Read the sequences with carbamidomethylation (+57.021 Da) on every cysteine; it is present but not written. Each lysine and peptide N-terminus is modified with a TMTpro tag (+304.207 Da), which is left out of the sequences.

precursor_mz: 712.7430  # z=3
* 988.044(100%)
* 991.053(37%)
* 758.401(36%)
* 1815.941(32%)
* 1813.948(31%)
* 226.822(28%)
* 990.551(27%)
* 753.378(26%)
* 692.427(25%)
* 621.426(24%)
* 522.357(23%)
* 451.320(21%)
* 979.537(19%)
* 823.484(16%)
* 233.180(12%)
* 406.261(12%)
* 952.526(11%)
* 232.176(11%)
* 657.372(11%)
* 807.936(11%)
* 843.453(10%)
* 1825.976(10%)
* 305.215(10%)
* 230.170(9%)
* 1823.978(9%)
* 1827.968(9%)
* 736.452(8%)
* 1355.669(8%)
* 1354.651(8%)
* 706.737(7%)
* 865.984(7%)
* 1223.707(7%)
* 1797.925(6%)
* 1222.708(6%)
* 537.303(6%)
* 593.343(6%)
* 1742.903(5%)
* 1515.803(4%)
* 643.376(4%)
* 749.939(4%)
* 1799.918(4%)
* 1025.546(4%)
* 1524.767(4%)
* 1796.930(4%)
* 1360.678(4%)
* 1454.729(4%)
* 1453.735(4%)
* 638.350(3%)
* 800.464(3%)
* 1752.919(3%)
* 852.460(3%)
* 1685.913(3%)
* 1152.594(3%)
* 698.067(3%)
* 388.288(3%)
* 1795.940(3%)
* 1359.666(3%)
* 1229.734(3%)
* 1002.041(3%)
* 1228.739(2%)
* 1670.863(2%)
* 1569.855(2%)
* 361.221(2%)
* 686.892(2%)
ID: TMTDKQSDVAK
How sure: very strong
Precursor mass error: -0.3 ppm | Explained intensity: 38% | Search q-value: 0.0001 | Source protein: Small ribosomal subunit protein uS2 (rpsB, Q6MGY6) | Measured neutral mass: 2135.207 Da | Order not shown by the fragments: none
Marked peaks:
* 988.044(100%) <unassigned>
* 991.053(37%) <unassigned>
* 758.401(36%) <b8 2+>
* 1815.941(32%) <unassigned>
* 1813.948(31%) <unassigned>
* 226.822(28%) <unassigned>
* 990.551(27%) <unassigned>
* 753.378(26%) <b4>
* 692.427(25%) <y7 2+>
* 621.426(24%) <y3>
* 522.357(23%) <y2>
* 451.320(21%) <y1>
* 979.537(19%) <unassigned>
* 823.484(16%) <y5>
* 233.180(12%) <unassigned>
* 406.261(12%) <b1>
* 952.526(11%) <unassigned>
* 232.176(11%) <unassigned>
* 657.372(11%) <b6 2+>
* 807.936(11%) <b9 2+>
* 843.453(10%) <b10 2+>
* 1825.976(10%) <unassigned>
* 305.215(10%) <tag ion>
* 230.170(9%) <unassigned>
* 1823.978(9%) <unassigned>
* 1827.968(9%) <unassigned>
* 736.452(8%) <y4>
* 1355.669(8%) <unassigned>
* 1354.651(8%) <unassigned>
* 706.737(7%) <parent-H2O 3+>
* 865.984(7%) <y10 2+>
* 1223.707(7%) <unassigned>
* 1797.925(6%) <unassigned>
* 1222.708(6%) <unassigned>
* 537.303(6%) <b2>
* 593.343(6%) <b5 2+>
* 1742.903(5%) <unassigned>
* 1515.803(4%) <b8>
* 643.376(4%) <unassigned>
* 749.939(4%) <y8 2+>
* 1799.918(4%) <unassigned>
* 1025.546(4%) <unassigned>
* 1524.767(4%) <unassigned>
* 1796.930(4%) <unassigned>
* 1360.678(4%) <unassigned>
* 1454.729(4%) <unassigned>
* 1453.735(4%) <unassigned>
* 638.350(3%) <b3>
* 800.464(3%) <y9 2+>
* 1752.919(3%) <unassigned>
* 852.460(3%) <unassigned>
* 1685.913(3%) <b10>
* 1152.594(3%) <unassigned>
* 698.067(3%) <unassigned>
* 388.288(3%) <unassigned>
* 1795.940(3%) <unassigned>
* 1359.666(3%) <unassigned>
* 1229.734(3%) <unassigned>
* 1002.041(3%) <unassigned>
* 1228.739(2%) <unassigned>
* 1670.863(2%) <unassigned>
* 1569.855(2%) <unassigned>
* 361.221(2%) <unassigned>
* 686.892(2%) <unassigned>

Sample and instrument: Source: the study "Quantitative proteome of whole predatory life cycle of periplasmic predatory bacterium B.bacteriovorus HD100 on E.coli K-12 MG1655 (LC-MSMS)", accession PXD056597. The sample was obtained from Bdellovibrio bacteriovorus HD100. Conditions of this sample: strain: HD100 and K-12 MG1655; material: cell pellet; genotype: wild type; medium: Ca/HEPES buffer. enzyme=trypsin. Instrument for these spectra: Orbitrap Fusion Lumos.